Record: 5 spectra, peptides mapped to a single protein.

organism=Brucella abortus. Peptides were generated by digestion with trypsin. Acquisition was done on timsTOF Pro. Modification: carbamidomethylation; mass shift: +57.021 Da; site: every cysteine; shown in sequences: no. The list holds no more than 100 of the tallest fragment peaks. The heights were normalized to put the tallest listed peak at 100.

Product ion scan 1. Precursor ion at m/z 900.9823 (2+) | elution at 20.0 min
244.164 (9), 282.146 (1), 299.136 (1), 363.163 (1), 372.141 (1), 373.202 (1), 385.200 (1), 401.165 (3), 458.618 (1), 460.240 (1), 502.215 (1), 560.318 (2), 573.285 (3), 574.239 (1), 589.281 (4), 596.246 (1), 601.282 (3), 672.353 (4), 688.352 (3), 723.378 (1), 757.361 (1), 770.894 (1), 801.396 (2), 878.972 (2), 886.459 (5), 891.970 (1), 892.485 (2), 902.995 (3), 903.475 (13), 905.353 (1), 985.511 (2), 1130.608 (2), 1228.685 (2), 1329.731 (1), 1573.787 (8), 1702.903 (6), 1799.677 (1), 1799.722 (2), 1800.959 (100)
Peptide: VKEDTVEIAKVESEPK
Assignment confidence: 0.99
What each peak is:
244.164,y2+
373.202,y3+
460.240,y4+
589.281,y5+
688.352,y6+
1228.685,y11+
1329.731,y12+
1573.787,y14+
573.285,b5+
672.353,b6+
801.396,b7+
985.511,b9+
770.894,b14-NH3++
891.970,prec-H2O++
892.485,prec-NH3++
1800.959,prec+

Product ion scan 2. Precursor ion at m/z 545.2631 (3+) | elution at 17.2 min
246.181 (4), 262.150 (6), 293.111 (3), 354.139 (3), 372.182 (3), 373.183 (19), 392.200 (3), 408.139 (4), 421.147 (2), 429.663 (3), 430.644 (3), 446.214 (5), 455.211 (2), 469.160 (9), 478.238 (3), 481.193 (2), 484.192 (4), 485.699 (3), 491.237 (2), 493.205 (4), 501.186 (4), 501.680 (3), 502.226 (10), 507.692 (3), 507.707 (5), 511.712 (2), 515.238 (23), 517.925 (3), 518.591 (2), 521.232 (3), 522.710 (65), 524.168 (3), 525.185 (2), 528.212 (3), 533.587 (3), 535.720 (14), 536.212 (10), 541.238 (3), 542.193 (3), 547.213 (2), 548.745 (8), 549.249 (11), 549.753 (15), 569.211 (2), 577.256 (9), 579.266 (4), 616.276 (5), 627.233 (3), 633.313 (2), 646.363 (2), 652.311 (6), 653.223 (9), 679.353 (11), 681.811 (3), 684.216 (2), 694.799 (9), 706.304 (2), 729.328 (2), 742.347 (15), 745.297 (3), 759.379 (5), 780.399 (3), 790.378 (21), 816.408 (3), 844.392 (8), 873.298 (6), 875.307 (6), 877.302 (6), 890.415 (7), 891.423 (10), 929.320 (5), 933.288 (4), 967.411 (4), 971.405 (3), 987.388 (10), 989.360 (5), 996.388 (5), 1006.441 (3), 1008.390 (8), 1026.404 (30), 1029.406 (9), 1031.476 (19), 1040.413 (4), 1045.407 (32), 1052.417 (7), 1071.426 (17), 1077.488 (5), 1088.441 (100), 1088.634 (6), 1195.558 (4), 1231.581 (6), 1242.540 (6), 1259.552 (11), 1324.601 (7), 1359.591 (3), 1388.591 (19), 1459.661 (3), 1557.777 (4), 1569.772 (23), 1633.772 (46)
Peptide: M[+15.9949]RPNIDTHDYEVK
Assignment confidence: 0.99
What each peak is:
246.181,y2+
790.378,y6+
891.423,y7+
446.214,y7++
1006.441,y8+
515.238,b4+
372.182,b6++
844.392,b7+
491.237,b8++
548.745,b9++
1259.552,b10+
1388.591,b11+
694.799,b11++
679.353,b6-CH4SO+
780.399,b7-CH4SO+
1242.540,b10-NH3+
816.408,a7+
1633.772,prec+

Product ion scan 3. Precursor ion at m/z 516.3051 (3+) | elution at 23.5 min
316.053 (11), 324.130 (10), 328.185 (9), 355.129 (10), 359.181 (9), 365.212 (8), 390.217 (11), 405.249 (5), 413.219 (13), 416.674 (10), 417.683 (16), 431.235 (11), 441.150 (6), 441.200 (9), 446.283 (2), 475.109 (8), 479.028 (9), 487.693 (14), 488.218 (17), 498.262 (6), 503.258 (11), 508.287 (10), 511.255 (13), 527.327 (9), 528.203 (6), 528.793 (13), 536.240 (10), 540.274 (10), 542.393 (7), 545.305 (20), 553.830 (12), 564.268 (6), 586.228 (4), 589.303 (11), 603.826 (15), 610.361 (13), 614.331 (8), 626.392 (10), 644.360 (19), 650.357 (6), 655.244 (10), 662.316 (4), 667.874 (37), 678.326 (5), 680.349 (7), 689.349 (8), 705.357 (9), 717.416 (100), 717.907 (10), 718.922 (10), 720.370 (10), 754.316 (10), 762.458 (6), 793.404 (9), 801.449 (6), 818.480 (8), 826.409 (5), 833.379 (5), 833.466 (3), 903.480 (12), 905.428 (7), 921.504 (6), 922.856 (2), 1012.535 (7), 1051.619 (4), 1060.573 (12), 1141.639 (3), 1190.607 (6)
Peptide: IVDLGKLKYQNQK
Assignment confidence: 0.99
What each peak is:
680.349,y5+
921.504,y7+
553.830,y9++
610.361,y10++
667.874,y11++
717.416,y12++
328.185,b3+
626.392,b6+
545.305,y9-NH3++
405.249,int LKY

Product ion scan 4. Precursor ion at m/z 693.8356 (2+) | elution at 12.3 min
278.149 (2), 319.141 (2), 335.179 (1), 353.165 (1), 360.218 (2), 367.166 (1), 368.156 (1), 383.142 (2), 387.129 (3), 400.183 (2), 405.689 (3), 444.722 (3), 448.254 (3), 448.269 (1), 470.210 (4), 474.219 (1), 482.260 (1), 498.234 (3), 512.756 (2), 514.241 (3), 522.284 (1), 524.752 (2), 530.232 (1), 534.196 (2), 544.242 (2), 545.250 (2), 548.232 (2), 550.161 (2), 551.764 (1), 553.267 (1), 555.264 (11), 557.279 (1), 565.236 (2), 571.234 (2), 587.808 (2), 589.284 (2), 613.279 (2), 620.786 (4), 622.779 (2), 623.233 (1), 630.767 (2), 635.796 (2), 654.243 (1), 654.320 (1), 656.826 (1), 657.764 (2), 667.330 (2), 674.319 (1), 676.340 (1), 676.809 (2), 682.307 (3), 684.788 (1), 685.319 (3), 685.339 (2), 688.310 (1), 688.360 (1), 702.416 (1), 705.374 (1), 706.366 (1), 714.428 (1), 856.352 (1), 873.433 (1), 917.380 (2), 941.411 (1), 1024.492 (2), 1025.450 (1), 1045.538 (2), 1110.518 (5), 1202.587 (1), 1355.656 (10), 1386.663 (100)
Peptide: GREMAHQELGMK
Assignment confidence: 0.99
What each peak is:
278.149,y2+
335.179,y3+
448.254,y4+
705.374,y6+
474.219,b4+
545.250,b5+
682.307,b6+
405.689,b7++
470.210,b8++
555.264,b10++
620.786,b11++
514.241,y9-NH3++
654.320,a6+
685.319,prec-NH3++
1386.663,prec+

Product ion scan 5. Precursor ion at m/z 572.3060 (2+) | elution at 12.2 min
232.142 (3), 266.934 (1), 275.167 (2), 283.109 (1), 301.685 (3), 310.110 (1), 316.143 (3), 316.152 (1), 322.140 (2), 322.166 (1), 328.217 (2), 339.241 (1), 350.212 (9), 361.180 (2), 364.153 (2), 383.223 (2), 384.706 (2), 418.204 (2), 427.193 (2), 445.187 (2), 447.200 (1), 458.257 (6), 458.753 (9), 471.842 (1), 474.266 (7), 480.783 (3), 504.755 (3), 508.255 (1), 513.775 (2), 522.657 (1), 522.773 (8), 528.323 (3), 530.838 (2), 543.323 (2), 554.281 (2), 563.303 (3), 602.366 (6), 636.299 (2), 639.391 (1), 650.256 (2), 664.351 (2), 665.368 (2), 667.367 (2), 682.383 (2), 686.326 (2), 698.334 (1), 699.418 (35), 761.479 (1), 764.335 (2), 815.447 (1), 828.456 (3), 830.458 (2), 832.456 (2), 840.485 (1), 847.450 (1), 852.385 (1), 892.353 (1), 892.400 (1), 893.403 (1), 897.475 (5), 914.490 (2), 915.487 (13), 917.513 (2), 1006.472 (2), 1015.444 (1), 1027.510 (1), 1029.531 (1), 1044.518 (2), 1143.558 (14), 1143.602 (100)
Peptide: VESEPKLEGR
Assignment confidence: 0.99
What each peak is:
232.142,y2+
361.180,y3+
474.266,y4+
602.366,y5+
301.685,y5++
699.418,y6+
350.212,y6++
828.456,y7+
915.487,y8+
458.257,y8++
1044.518,y9+
522.773,y9++
316.152,b3+
445.187,b4+
682.383,y6-NH3+
897.475,y8-H2O+
1027.510,y9-NH3+
563.303,prec-H2O++
1143.602,prec+
339.241,int PKL

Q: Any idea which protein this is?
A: Translation initiation factor IF-3 (infC, P0A3L0).

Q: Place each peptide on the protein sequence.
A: IVDLGKLKYQNQK (69-81), MRPNIDTHDYEVK (100-112), GREMAHQELGMK (134-145), VKEDTVEIAKVESEPK (150-165), VESEPKLEGR (160-169).

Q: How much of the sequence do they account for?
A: 58 of 178 residues covered (33%).